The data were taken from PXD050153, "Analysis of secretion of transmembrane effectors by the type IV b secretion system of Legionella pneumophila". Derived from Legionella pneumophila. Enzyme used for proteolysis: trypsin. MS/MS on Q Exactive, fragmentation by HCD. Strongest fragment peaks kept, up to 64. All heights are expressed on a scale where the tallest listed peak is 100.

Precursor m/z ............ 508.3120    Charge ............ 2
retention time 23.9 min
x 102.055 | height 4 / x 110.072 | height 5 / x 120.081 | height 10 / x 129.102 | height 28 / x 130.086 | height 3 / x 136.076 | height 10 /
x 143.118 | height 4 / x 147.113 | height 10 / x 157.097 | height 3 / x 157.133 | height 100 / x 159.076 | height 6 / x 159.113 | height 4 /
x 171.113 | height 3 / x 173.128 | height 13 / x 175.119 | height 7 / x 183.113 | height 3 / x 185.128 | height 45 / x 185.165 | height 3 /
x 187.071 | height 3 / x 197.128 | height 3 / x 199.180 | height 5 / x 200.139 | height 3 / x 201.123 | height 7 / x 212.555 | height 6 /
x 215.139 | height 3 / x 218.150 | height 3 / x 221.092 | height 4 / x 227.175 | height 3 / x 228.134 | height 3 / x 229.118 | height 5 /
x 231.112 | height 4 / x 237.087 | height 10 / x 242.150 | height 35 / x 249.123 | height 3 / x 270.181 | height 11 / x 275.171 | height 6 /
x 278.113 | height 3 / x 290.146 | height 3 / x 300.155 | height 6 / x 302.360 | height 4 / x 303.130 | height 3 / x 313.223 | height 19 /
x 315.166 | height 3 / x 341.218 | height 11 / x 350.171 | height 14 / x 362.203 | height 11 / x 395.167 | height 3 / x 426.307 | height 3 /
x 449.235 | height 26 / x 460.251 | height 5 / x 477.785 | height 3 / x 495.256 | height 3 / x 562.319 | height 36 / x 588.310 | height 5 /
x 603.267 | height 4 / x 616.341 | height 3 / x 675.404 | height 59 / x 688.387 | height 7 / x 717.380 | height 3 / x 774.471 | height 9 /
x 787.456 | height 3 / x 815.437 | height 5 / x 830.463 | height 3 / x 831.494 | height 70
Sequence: ALGVIISSGAK
Assignment confidence: near certain
Chemical formula: C45H82N12O14 | Monoisotopic mass: 1014.6073 Da | Mass error: +2.1 ppm | Explained intensity: 73% | Measured neutral mass: 1014.609 Da | Residues the ladder does not order: A1-L2
Annotation: 147.113 -> y1 | 218.150 -> y2 | 275.171 -> y3 | 362.203 -> y4 | 449.235 -> y5 | 562.319 -> y6 | 675.404 -> y7 | 774.471 -> y8 | 831.494 -> y9 | 185.128 -> b2 | 242.150 -> b3 | 341.218 -> b4 | 129.102 -> y1-18 | 130.086 -> y1-17 | 200.139 -> y2-18 | 201.123 -> y2-17 | 157.133 -> a2 | 313.223 -> a4 | 143.118 -> internal-LG-28 | 157.097 -> internal-GV | 171.113 -> internal-LG | 199.180 -> internal-II-28 | 227.175 -> internal-II | 270.181 -> internal-LGV | 303.130 -> internal-SSGA